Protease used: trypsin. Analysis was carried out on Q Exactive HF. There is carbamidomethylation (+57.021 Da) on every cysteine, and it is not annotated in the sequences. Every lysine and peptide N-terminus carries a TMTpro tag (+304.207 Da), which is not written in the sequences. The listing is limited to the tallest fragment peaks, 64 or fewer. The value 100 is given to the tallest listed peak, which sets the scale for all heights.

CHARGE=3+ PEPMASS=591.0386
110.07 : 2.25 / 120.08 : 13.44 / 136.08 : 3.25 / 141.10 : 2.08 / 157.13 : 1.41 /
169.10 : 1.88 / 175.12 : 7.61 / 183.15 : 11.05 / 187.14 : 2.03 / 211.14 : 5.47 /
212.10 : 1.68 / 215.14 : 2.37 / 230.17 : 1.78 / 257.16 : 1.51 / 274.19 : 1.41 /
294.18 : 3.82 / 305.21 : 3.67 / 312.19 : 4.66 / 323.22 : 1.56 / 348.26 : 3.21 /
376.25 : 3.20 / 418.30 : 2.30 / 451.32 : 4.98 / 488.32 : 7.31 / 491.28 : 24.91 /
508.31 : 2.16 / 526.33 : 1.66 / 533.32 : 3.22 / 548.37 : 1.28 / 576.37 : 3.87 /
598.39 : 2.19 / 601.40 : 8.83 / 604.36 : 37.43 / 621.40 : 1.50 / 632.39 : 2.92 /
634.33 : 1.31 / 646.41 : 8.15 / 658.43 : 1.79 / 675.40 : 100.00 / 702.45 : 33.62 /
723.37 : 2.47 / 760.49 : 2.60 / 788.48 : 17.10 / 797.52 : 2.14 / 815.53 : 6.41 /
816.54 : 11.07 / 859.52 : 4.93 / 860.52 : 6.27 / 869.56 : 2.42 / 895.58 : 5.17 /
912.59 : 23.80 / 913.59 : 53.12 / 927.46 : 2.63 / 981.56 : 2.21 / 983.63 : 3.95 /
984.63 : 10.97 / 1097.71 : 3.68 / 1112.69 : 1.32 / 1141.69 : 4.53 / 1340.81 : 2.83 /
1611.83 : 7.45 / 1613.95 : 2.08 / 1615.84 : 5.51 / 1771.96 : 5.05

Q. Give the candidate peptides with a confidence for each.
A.
* ADIAIAPLTITLVR (prob. 99%)

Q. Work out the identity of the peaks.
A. 175.12 y1, 274.19 y2, 488.32 y4, 601.40 y5, 702.45 y6, 815.53 y7, 912.59 y8, 983.63 y9, 376.25 b1, 491.28 b2, 604.36 b3, 675.40 b4, 788.48 b5, 859.52 b6, 257.16 y2-NH3, 797.52 y7-H2O, 348.26 a1, 576.37 a3, 760.49 a5, 141.10 internal AP-CO, 169.10 internal AP, 183.15 internal PL-CO, 187.14 internal LT-CO, 211.14 internal PL, 215.14 internal LT, 294.18 internal PLT-H2O, 312.19 internal PLT, 526.33 internal PLTIT, 305.21 cleaved tag

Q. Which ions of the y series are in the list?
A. y1, y2, y4, y5, y6, y7, y8 and y9.

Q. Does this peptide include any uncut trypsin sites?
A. No site was missed.

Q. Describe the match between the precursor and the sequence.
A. From the calculated m/z, 591.0386, an error of 0.0 ppm follows.